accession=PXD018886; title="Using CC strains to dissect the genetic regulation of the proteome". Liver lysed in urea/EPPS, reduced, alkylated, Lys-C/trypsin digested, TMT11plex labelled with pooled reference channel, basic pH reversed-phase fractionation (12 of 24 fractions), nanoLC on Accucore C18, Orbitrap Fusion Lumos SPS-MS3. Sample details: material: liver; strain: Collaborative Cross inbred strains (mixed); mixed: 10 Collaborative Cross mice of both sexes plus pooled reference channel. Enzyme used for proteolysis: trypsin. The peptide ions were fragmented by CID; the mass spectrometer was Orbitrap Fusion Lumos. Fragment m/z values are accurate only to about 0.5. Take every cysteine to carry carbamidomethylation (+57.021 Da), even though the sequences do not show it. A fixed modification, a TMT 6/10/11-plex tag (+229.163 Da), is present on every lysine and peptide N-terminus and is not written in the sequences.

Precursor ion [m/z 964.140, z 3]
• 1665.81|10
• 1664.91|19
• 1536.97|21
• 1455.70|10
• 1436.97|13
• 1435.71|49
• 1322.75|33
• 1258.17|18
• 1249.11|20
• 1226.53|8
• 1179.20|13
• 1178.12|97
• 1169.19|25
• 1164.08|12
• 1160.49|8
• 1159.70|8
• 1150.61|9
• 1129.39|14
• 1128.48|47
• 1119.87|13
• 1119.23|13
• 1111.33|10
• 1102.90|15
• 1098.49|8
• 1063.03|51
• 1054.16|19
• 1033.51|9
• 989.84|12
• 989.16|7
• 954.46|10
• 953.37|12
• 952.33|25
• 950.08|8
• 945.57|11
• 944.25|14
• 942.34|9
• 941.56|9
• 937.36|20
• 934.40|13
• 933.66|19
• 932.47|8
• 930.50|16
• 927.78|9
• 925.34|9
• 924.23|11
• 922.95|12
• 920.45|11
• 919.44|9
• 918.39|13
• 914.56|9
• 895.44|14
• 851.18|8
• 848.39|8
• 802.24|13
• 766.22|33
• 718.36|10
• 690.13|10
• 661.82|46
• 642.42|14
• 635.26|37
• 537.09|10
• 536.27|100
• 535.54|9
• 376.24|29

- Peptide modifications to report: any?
  None.

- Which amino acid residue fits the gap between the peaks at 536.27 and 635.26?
  The gap comes to 98.99. The residue that fits is valine (V), residue mass 99.07.

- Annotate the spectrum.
  y1 +K (376.24), y2 +C (536.27), y3 +V (635.26), y4 +M (766.22), y5 +E (895.44), y8 +DSE (1226.53), y10 +TQ (1455.70), b4 (642.42), b6 +CQ (930.50), b8 +DN (1159.70), b9 +Y (1322.75), b9^2 (661.82), b10 +L (1435.71), b10^2 (718.36), b12 +TQ (1664.91), b14^2 +DS (934.40), b16^2 +EE (1063.03), b17^2 +M (1128.48), b18^2 +V (1178.12), b19^2 +C (1258.17), y13-H2O^2 (914.56), b16-H2O^2 (1054.16), b18-H2O^2 (1169.19), b19-H2O^2 (1249.11), y2 13C (537.09), b12 13C (1665.81)

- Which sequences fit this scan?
  LSVLCQDNYLTQDSEEMVCK
Confidence in the match: very high
Alternative assignments: nothing close